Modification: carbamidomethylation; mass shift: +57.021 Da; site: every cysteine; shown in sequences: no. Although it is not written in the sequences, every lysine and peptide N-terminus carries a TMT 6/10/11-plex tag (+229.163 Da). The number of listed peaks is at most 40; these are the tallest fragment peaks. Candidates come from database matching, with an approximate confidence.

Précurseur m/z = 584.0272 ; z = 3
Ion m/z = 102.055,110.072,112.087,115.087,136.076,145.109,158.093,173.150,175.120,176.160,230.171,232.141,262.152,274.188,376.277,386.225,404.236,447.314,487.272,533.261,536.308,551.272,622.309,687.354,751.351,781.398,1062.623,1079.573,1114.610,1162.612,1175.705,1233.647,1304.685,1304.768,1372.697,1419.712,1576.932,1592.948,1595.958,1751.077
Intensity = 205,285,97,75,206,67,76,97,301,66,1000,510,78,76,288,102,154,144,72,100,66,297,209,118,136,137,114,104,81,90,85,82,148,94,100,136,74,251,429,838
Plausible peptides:
  SEKATSLQAK (90%)
Modifications: only the fixed ones
Chemical formula: C68[13C]12H139N16[15N]3O23
Precursor mass error: -0.4 ppm
Bonds covered: 4 of 9
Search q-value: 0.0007
Protein match: Terminal uridylyltransferase 4 (TUT4, Q5TAX3)
Position in protein: 118-127
Organism: Homo sapiens
Precursor neutral mass: 1749.060 Da
Fragment assignments: imm. E 102.055, cleaved tag 230.171, y1 376.277, y2 447.314, b6 1062.623, b7 1175.705

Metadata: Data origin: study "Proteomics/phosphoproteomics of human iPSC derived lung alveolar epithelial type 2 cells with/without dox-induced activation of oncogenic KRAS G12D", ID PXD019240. Species sampled: Homo sapiens. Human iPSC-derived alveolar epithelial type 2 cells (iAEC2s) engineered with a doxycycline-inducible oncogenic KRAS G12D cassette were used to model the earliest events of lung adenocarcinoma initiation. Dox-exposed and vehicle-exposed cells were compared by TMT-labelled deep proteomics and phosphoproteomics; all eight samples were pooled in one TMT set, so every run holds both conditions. Experimental condition: strain: iPSC line with NKX2-1 GFP and SFTPC tdTomato reporters; material: iPSC-derived alveolar epithelial type 2 cells; genotype: doxycycline-inducible KRAS G12D in AAVS1; extract: whole proteome; tmt mix: doxycycline vs vehicle. Digestion enzyme: trypsin. Spectrometer: Q Exactive HF-X. Peaks come from MaxQuant's processed lists, in which most multiply charged fragments are given as 1+.